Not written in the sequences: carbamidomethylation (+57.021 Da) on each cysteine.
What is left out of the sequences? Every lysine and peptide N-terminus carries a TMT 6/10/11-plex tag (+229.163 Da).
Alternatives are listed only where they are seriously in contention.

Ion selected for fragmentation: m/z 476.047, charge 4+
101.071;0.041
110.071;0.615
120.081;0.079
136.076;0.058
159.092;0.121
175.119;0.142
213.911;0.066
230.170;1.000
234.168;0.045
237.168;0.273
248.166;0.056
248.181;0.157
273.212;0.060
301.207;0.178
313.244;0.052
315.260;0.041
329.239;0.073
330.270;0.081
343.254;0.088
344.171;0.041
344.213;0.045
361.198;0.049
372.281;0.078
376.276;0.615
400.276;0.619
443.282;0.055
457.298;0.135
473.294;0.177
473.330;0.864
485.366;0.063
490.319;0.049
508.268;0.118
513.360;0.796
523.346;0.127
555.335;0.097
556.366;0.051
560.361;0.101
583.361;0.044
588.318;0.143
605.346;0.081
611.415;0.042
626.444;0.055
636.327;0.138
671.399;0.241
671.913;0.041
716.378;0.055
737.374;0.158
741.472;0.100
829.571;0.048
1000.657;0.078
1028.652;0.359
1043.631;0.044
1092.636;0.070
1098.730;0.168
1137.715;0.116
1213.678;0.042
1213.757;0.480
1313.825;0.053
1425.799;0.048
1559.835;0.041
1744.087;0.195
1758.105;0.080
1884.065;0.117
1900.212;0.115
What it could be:
#1 AVLIDKDQSPK: almost certain, 99%
Calculated monoisotopic mass: 1900.1602 Da; Bonds covered: 10 of 10; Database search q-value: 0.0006; From protein: 3-hydroxyisobutyryl-CoA hydrolase, mitochondrial (HIBCH, Q6NVY1); Position in protein: 348-358; Organism: Homo sapiens; Precursor neutral mass: 1900.159 Da; Stretches of unproven order: none
Fragment matches: y1 376.276, y2 473.330, y2++ 237.168, y3 560.361, b1 301.207, b2 400.276, b3 513.360, b4 626.444, b5 741.472, b6 1098.730, b7 1213.757, a1 273.212, a2 372.281, a3 485.366, int DK 473.294, int DKD 588.318, int DKDQ 716.378, imm. Q 101.071, intact tag 230.170

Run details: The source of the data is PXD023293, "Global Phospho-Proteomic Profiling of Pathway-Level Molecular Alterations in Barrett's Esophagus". The biological material was derived from Homo sapiens. Recorded for this sample: material: esophageal biopsy; multiplexed: Barrett's esophagus, paired adjacent normal and non-Barrett's control biopsies. Cleaved with trypsin. Mass spectrometer used: Q Exactive HF-X. The peak lists were processed by MaxQuant, which moves fragments of known charge to their 1+ m/z.